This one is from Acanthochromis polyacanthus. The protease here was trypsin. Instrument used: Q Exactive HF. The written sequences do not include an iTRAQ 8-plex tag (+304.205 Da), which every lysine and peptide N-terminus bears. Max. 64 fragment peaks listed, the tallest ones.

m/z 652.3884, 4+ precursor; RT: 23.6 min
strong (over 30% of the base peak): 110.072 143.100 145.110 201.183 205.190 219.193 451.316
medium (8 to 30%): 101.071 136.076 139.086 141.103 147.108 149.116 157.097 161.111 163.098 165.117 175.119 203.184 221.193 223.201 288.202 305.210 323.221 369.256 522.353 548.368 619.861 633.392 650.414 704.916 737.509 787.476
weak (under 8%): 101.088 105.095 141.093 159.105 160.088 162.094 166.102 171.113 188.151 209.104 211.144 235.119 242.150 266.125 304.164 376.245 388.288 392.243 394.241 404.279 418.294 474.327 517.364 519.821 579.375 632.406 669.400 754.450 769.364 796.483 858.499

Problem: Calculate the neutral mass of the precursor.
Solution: Taking the proton mass 1.00728 off the m/z and then multiplying by 4 gives 2605.524 Da.

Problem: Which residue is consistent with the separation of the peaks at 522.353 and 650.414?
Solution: Delta = 128.061; match: glutamine (Q) (residue mass 128.059).

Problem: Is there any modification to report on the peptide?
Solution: Negative.

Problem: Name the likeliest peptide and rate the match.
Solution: SKVDEAVAVLQAHQAK, almost certain

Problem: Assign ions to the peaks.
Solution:
immonium Q	101.07
immonium H	110.07
int AVA	242.15
tag ion	305.21
b1	392.24
y4++	394.24
y1	451.32
b4++	519.82
y2	522.35
b6++	619.86
y3-H2O	632.41
y3-NH3	633.39
y3	650.41
b7++	669.40
b8++	704.92
b9++	754.45
y4	787.48
y5	858.50

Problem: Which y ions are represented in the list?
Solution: y1, y2, y3, y4 and y5.

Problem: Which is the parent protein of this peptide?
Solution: Polyadenylate-binding protein (A0A3Q1GF71), residues 605 to 620; the same sequence is also encoded elsewhere (other genes: 2).

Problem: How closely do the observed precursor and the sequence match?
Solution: We calculate m/z 652.3903, so the error is -2.9 ppm.